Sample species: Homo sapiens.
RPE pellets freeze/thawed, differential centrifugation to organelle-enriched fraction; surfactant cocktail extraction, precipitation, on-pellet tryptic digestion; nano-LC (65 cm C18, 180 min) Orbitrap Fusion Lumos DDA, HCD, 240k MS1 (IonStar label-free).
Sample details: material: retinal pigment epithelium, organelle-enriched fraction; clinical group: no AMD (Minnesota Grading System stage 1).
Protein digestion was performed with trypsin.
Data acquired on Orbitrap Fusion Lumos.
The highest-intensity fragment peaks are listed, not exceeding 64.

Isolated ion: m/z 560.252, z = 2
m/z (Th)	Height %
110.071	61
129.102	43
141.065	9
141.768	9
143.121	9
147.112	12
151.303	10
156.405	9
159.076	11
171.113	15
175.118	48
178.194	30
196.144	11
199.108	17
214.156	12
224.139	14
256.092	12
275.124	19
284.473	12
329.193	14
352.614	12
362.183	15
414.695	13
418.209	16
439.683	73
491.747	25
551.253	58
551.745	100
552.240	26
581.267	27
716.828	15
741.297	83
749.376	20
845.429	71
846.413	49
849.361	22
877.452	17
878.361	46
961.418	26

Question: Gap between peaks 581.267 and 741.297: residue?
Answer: It works out to 160.030, which fits cysteine (C) with carbamidomethylation (residue mass 160.031).

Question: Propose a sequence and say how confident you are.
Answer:
1) QLHC[+57.0215]YNER [0.99]

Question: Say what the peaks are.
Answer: immonium H = 110.071 | y1 = 175.118 | a2 = 214.156 | b2-H2O = 224.139 | b3-NH3 = 362.183 | y3 = 418.209 | y6^2+ = 439.683 | prec-H2O^2+ = 551.253 | prec-NH3^2+ = 551.745 | y4 = 581.267 | y5 = 741.297 | y6 = 878.361